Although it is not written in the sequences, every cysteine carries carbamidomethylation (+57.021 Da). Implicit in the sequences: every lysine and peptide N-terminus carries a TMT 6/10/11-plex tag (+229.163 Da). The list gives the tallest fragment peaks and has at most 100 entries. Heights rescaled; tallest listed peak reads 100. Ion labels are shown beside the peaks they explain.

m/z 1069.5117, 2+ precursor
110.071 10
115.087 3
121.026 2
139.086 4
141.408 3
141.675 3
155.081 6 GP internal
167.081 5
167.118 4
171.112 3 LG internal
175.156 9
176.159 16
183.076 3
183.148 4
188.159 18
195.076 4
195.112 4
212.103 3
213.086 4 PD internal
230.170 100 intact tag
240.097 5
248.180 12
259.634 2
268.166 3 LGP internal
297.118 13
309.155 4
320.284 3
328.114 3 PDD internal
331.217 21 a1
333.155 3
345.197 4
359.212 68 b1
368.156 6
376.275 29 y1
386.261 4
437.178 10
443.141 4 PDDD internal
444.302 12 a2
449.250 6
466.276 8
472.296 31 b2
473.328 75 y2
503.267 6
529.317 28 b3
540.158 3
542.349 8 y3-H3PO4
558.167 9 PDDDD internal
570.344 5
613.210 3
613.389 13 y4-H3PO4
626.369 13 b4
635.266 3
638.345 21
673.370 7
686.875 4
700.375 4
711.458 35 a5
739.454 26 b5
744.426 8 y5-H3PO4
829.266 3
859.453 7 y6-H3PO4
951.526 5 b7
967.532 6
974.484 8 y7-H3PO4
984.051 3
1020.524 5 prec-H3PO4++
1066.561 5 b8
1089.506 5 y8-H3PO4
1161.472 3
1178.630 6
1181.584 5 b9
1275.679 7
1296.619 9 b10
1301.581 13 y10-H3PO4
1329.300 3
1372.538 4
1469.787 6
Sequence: ELGPLPDDDDMAS(ph)PK (0.99)
PTMs: phosphorylation on S13; Chemical formula: C83[13C]8H147N18[15N]2O34PS; Monoisotopic mass: 2137.0056 Da; Precursor error: +1.5 ppm; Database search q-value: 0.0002; Species: Homo sapiens; Measured neutral mass: 2137.009 Da; Residues whose order the peaks leave open: P6-D7, M11-S13

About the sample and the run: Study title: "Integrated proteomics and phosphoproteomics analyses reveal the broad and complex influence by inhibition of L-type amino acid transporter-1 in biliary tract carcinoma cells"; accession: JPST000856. Sample organism: Homo sapiens. Conditions of this sample: strain: KKU-213; material: biliary tract cancer cells; extract: IMAC phosphopeptide enrichment. The enzyme used for digestion was trypsin. Instrument = Q Exactive.